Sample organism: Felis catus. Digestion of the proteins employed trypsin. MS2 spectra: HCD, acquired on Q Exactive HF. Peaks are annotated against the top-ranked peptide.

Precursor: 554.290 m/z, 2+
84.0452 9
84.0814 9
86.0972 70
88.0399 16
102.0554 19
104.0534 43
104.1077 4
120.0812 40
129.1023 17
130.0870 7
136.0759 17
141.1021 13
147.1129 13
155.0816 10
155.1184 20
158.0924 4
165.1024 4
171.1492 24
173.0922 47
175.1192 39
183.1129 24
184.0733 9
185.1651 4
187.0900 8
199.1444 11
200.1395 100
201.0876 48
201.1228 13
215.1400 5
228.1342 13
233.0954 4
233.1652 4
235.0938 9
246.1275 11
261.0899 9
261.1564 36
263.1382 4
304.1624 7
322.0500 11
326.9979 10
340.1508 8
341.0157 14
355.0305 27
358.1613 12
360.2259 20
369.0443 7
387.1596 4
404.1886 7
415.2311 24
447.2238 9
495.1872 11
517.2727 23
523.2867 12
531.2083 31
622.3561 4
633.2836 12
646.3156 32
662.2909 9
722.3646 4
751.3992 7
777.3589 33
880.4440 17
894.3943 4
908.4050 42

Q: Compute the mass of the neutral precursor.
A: By the relation M = (m/z − 1.00728) × 2, M is 1106.565 Da.

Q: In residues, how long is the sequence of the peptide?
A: Length: 10 residues.

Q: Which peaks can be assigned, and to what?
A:
y1: 147.11
y3: 261.16
y4: 360.23
y5: 523.29
y6: 622.36
y7: 751.40
y8: 880.44
b2: 228.13
y1-H2O: 129.10
y1-NH3: 130.09
b3-NH3: 340.15
a2: 200.14
internal-EEV: 358.16
Imm-E-H2O: 84.05
Imm-K-NH3: 84.08
Imm-L/I: 86.10
Imm-E: 102.06
Imm-Y: 136.08

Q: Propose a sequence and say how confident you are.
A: NIEEVYVGGK
Chance of being right: 99%
Probable co-eluting peptide: AEMMELNDR, 2+, precursor 554.74. Ions: y1 175.12, b2 201.09, y3 404.19, y4 517.27, y5 646.32, y6 777.36